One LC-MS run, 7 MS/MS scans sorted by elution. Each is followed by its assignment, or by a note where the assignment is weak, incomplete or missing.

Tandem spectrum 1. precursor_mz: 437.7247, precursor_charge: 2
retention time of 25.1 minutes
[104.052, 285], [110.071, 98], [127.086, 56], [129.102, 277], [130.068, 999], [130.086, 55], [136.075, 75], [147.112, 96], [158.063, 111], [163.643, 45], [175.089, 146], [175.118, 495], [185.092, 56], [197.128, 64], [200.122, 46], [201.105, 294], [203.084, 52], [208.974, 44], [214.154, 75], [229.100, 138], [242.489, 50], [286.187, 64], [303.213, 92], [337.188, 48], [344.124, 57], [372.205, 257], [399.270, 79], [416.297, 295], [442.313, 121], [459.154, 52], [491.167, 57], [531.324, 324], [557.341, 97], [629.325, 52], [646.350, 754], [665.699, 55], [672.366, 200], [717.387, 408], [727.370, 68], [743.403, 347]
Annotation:
m/z 104.052: Imm-M
m/z 130.068: a_1
m/z 158.063: b_1
m/z 175.118: y_1
m/z 201.105: a_2
m/z 229.100: b_2
m/z 286.187: y_2-17
m/z 303.213: y_2
m/z 344.124: b_3
m/z 399.270: y_3-17
m/z 416.297: y_3
m/z 459.154: b_4
m/z 531.324: y_4
m/z 629.325: y_5-17
m/z 646.350: y_5
m/z 717.387: y_6
Rank 1: (+26.02)-MADDLKR
Reliability: more likely than not, 70%
Runners-up: -

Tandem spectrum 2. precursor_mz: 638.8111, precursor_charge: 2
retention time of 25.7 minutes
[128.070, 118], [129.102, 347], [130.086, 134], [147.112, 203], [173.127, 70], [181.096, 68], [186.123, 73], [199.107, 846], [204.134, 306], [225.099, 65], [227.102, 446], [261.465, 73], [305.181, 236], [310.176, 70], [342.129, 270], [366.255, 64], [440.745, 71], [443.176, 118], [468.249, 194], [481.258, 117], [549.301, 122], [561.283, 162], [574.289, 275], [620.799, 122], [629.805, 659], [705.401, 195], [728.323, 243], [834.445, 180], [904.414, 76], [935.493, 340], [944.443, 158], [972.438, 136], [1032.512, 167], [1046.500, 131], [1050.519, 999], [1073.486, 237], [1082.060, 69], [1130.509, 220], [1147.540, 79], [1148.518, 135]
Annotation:
m/z 128.070: a_1
m/z 129.102: y_1-18
m/z 130.086: y_1-17
m/z 147.112: y_1
m/z 186.123: y_2-18
m/z 199.107: a_2
m/z 204.134: y_2
m/z 227.102: b_2
m/z 305.181: y_3
m/z 342.129: b_3
m/z 443.176: b_4
m/z 468.249: y_8^2+
m/z 549.301: y_5
m/z 561.283: y_10^2+
m/z 629.805: precursor-18^2+
m/z 705.401: y_6
m/z 728.323: b_6
m/z 834.445: y_7
m/z 935.493: y_8
m/z 944.443: a_8
m/z 972.438: b_8
m/z 1032.512: y_9-18
m/z 1050.519: y_9
m/z 1073.486: b_9
m/z 1130.509: b_10
Rank 1: (+26.02)-EADTERPFTGK
Reliability: highly likely, 90%
Runners-up: -
Mass error: -1.5 ppm | Backbone bonds with an ion: 9 of 10 | Protein: peptide-methionine (R)-S-oxide reductase (Fjoh_0270, A5FNB1) | Location: 77-87 | Species: Flavobacterium johnsoniae | Residues whose order the peaks leave open: P7-F8

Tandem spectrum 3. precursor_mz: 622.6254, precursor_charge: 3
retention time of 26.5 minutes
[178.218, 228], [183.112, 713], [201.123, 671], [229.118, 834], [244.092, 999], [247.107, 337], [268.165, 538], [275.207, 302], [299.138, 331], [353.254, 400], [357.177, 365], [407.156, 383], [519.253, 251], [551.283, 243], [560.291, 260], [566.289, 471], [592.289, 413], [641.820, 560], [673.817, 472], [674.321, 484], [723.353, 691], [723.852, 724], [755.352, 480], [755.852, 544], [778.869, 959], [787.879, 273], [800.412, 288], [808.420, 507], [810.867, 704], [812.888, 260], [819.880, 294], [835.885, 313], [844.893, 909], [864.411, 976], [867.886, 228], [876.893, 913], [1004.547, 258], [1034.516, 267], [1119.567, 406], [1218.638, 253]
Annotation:
m/z 201.123: a_2
m/z 229.118: b_2
m/z 275.207: y_2
m/z 357.177: b_3
m/z 551.283: y_4
m/z 723.353: y_11-64^2+
m/z 723.852: y_11-64^2+ M+1
m/z 755.352: y_11^2+
m/z 755.852: y_11^2+ M+1
m/z 808.420: y_6
m/z 810.867: y_12-17^2+
m/z 844.893: y_13-64^2+
m/z 867.886: y_13-18^2+
m/z 876.893: y_13^2+
Rank 1: IDQFYDM(+31.99)IEKEM(+15.99)KK
Reliability: about even, 40%
Runners-up: -

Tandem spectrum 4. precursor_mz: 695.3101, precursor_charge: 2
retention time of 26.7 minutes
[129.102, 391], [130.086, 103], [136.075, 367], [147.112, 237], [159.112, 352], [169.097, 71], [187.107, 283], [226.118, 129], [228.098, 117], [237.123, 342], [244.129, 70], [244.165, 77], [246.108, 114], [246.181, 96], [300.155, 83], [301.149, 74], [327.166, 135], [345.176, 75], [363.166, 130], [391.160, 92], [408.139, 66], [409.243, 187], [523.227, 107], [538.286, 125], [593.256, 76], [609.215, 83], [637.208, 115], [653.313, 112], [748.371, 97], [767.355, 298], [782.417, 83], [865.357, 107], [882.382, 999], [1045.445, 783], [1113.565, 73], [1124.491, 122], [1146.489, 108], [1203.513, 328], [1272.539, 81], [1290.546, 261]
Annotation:
m/z 129.102: y_1-18
m/z 130.086: y_1-17
m/z 136.075: Imm-Y
m/z 147.112: y_1
m/z 159.112: a_2
m/z 169.097: b_2-18
m/z 187.107: b_2
m/z 226.118: b_3-18
m/z 228.098: int. SGT-18
m/z 244.129: b_3
m/z 246.108: int. SGT
m/z 246.181: y_2
m/z 327.166: b_4-18
m/z 345.176: b_4
m/z 408.139: int. DEY
m/z 409.243: y_3
m/z 523.227: y_8^2+
m/z 538.286: y_4
m/z 593.256: y_10-18^2+
m/z 653.313: y_5
m/z 767.355: y_6
m/z 865.357: y_7-17
m/z 882.382: y_7
m/z 1045.445: y_8
m/z 1146.489: y_9
m/z 1203.513: y_10
m/z 1272.539: y_11-18
m/z 1290.546: y_11
Rank 1: VSGTYN(+0.98)NDEYVK
Reliability: highly likely, 95%
Runners-up: -
Mass error: -2.8 ppm | Backbone bonds with an ion: 11 of 11 | Protein: Hypothetical lipoprotein (Fjoh_4343, A5FBR6) | Location: 111-122 | Species: Flavobacterium johnsoniae | Residues whose order the peaks leave open: none

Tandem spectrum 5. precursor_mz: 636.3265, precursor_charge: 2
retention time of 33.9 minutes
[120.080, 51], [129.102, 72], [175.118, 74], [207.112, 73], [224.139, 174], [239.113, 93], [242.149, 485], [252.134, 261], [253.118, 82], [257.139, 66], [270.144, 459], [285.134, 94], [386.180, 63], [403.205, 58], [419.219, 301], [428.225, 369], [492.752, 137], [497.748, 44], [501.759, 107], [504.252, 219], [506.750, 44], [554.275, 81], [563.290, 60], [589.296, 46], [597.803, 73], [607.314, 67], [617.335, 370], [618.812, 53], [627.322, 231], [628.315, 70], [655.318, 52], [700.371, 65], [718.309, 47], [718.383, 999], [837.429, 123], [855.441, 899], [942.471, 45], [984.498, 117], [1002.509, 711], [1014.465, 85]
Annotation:
m/z 120.080: Imm-F
m/z 175.118: y_1
m/z 239.113: int. HT
m/z 242.149: a_2
m/z 252.134: b_2-18
m/z 253.118: b_2-17
m/z 257.139: int. FH-28
m/z 270.144: b_2
m/z 285.134: int. FH
m/z 386.180: y_4-17
m/z 403.205: y_4
m/z 419.219: y_8-18^2+
m/z 428.225: y_8^2+
m/z 492.752: y_9-18^2+
m/z 501.759: y_9^2+
m/z 504.252: y_5
m/z 554.275: b_4
m/z 617.335: y_6
m/z 627.322: precursor-18^2+
m/z 655.318: b_5
m/z 700.371: y_7-18
m/z 718.383: y_7
m/z 837.429: y_8-18
m/z 855.441: y_8
m/z 984.498: y_9-18
m/z 1002.509: y_9
Rank 1: (+42.01)-NLFHTITNGGR
Reliability: more likely than not, 80%
Runners-up: -

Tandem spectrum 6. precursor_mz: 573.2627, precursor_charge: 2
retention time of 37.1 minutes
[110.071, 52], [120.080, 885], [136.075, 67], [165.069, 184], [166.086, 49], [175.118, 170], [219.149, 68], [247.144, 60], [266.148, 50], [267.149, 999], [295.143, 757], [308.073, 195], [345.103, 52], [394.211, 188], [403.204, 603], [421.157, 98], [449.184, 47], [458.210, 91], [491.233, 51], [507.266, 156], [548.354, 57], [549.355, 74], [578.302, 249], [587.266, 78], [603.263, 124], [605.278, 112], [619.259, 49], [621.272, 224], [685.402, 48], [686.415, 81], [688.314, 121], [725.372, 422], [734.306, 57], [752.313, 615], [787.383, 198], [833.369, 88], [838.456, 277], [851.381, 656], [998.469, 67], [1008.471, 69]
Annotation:
m/z 120.080: Imm-F
m/z 175.118: y_1
m/z 219.149: int. FV-28
m/z 247.144: int. FV
m/z 267.149: a_2
m/z 295.143: b_2
m/z 394.211: b_3
m/z 403.204: y_4
m/z 449.184: int. VMW(+31.99)
m/z 621.272: y_5
m/z 752.313: y_6
m/z 851.381: y_7
Rank 1: FFVMW(+31.99)GGNR
Reliability: highly likely, 90%
Runners-up: -
Mass error: -1.4 ppm | Backbone bonds with an ion: 5 of 8 | Protein: Outermembrane protein (Fjoh_3514, A5FE38) | Location: 36-44 | Species: Flavobacterium johnsoniae | Residues whose order the peaks leave open: G6-N8

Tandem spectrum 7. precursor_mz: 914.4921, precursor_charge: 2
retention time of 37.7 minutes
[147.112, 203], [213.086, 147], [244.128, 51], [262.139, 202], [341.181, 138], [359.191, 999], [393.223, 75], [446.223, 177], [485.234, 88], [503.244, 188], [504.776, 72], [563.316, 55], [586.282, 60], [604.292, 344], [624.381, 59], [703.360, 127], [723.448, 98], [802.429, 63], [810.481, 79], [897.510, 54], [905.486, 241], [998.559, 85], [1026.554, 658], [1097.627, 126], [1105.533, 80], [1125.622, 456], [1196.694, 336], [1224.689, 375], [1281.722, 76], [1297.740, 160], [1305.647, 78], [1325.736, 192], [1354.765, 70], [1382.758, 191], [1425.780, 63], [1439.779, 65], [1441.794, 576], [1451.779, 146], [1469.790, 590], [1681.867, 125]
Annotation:
m/z 147.112: y_1
m/z 213.086: int. PD
m/z 244.128: y_2-18
m/z 262.139: y_2
m/z 341.181: y_3-18
m/z 359.191: y_3
m/z 393.223: b_4-17
m/z 446.223: y_4
m/z 485.234: y_5-18
m/z 503.244: y_5
m/z 504.776: b_10-18^2+
m/z 563.316: b_11^2+
m/z 586.282: y_6-18
m/z 604.292: y_6
m/z 624.381: b_6
m/z 703.360: y_7
m/z 723.448: b_7
m/z 802.429: y_8
m/z 810.481: b_8
m/z 897.510: b_9
m/z 905.486: precursor-18^2+
m/z 998.559: a_10
m/z 1026.554: b_10
m/z 1097.627: a_11
m/z 1105.533: y_11
m/z 1125.622: b_11
m/z 1196.694: a_12
m/z 1224.689: b_12
m/z 1297.740: a_13
m/z 1305.647: y_13
m/z 1325.736: b_13
m/z 1354.765: a_14
m/z 1382.758: b_14
m/z 1441.794: a_15
m/z 1451.779: b_15-18
m/z 1469.790: b_15
m/z 1681.867: b_17
Rank 1: (+26.02)-RGLGITVSSEVVTGSPDK
Reliability: more likely than not, 75%
Runners-up: -

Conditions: Sample species: Flavobacterium johnsoniae UW101. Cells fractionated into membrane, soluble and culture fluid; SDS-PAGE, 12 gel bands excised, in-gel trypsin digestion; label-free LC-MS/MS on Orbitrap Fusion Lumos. Experimental condition: strain: UW101; extract: SDS-PAGE gel bands, trypsin digest. The proteins were cleaved with trypsin. The mass spectrometer was Orbitrap Fusion Lumos.